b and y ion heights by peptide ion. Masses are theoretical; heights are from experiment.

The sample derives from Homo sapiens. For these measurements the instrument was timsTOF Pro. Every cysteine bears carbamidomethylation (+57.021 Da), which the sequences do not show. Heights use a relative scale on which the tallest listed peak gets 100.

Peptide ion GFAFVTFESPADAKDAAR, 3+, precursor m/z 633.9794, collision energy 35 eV
276.134,69[b3]  316.180,45[y6 2+]  317.193,44[y3]
423.203,34[b4]  457.738,86[y9 2+]  501.254,69[y10 2+]
522.271,41[b5]  560.315,82[y5]  565.775,44[y11 2+]
631.352,36[y6]  639.310,47[y12 2+]  689.833,43[y13 2+]
739.368,4[y14 2+]  746.379,27[y7]  817.416,100[y8]
848.420,35[y16 2+]  914.469,32[y9]  1001.501,20[y10]
1130.544,27[y11]  1154.552,4[b11]  1277.612,12[y12]

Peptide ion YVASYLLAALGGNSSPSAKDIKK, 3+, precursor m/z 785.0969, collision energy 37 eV
263.139,60[b2]  275.208,49[y2]  334.176,60[b3]
503.319,36[y4]  584.271,35[b5]  644.846,40[y13 2+]
701.388,61[y14 2+]  772.426,68[y16 2+]  789.483,30[y7]
828.968,53[y17 2+]  885.510,63[y18 2+]  886.536,11[y8]
952.514,53[b9]  967.041,57[y19 2+]  1010.557,35[y20 2+]
1046.076,100[y21 2+]  1095.610,71[y22 2+]  1231.664,56[y12]
1288.686,32[y13]  1293.684,38[b13]

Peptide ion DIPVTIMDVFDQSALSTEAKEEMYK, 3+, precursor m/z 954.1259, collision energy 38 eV
326.171,42[b3]  425.239,100[b4]  449.721,43[y7 2+]
526.287,58[b5]  570.259,42[y4]  699.302,22[y5]
827.397,35[y6]  865.401,31[y15 2+]  885.439,33[b8]
898.434,39[y7]  938.935,74[y16 2+]  1045.983,43[y18 2+]
1111.503,31[y19 2+]  1168.045,48[y20 2+]  1218.569,73[y21 2+]
1316.630,59[y23 2+]  1328.640,51[y11]

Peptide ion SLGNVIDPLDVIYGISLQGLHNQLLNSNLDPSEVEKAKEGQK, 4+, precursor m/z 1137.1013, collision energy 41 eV
471.256,69[b5]  584.340,100[b6]  589.330,68[y5]
665.354,96[y12 2+]  699.367,55[b7]  796.420,50[b8]

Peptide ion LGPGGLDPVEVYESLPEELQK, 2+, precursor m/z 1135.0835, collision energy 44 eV
610.320,62[b7]  743.393,89[y6]  806.441,73[b9]
935.483,100[b10]  943.509,69[y8]  1034.552,24[b11]
1235.615,92[y10]  1413.690,16[b14]  1463.726,82[y12]

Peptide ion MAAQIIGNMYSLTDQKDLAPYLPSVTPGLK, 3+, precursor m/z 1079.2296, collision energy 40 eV
515.265,49[b5]  515.319,47[y5]  586.340,91[y11 2+]
621.858,66[y12 2+]  628.349,55[b6]  685.370,30[b7]
798.472,46[y8]  863.991,38[y16 2+]  972.028,49[y18 2+]
997.490,86[b18 2+]  1033.008,100[b19 2+]  1072.086,16[y20 2+]
1074.619,6[y10]  1081.535,67[b20 2+]  1153.618,64[y21 2+]
1171.672,33[y11]  1219.138,43[y22 2+]  1219.608,47[b22 2+]
1242.709,44[y12]  1276.159,49[y23 2+]  1361.212,50[y25 2+]
1545.288,34[b29 2+]

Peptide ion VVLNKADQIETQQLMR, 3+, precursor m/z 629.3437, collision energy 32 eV
419.243,72[y3]  547.302,8[y4]  670.364,43[b12 2+]
675.361,70[y5]  730.880,40[y12 2+]  776.408,56[y6]
844.443,100[y14 2+]  868.489,42[b8]  893.978,67[y15 2+]
905.451,52[y7]  1018.535,16[y8]  1146.594,73[y9]
1261.620,22[y10]  1332.658,23[y11]

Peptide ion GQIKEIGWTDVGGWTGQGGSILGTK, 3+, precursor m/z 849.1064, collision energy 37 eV
418.266,100[y4]  614.322,74[b11 2+]  669.393,14[b6]
671.344,63[b13 2+]  675.404,46[y7]  709.375,6[y15 2+]
732.425,46[y8]  912.494,58[b8]  917.505,6[y10]
1018.553,53[y11]  1064.526,62[b21 2+]  1227.637,47[b11]
1261.654,55[y13]  1284.658,61[b12]  1318.675,39[y14]
1341.680,9[b13]

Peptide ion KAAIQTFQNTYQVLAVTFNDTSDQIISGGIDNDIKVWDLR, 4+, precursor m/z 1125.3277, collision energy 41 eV
384.261,54[b4]  552.296,81[b10 2+]  633.828,78[b11 2+]
697.857,85[b12 2+]  722.383,88[y12 2+]  747.391,77[b13 2+]
750.894,86[y13 2+]  794.410,100[y14 2+]  803.933,70[b14 2+]
839.452,72[b15 2+]  888.494,34[b8]  888.986,87[b16 2+]
939.510,92[b17 2+]  1123.077,56[y20 2+]  1237.612,65[y22 2+]
1266.648,54[b11]  1311.146,57[y23 2+]  1361.670,69[y24 2+]
1411.204,25[y25 2+]  1503.264,17[y27 2+]  1552.799,60[y28 2+]

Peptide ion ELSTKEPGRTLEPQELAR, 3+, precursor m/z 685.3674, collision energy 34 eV
359.240,28[y3]  559.309,52[b5]  683.875,100[y12 2+]
688.351,47[b6]  748.397,93[y13 2+]  812.444,40[y14 2+]
906.484,19[y16 2+]

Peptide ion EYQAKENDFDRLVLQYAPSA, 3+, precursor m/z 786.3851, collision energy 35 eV
274.140,51[y3]  345.177,35[y4]  421.172,25[b3]
492.209,50[b4]  620.304,25[b5]  690.370,47[y12 2+]
749.383,21[y7]  804.886,25[b13 2+]  804.904,27[y14 2+]
861.428,34[b14 2+]  863.389,24[b7]  925.458,26[b15 2+]
1006.989,30[b16 2+]  1042.508,100[b17 2+]  1125.485,38[b9]

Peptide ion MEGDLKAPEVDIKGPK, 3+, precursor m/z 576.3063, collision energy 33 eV
491.782,100[y9 2+]  542.366,22[y5]  657.393,37[y6]
674.318,89[b6]  756.461,68[y7]  982.557,41[y9]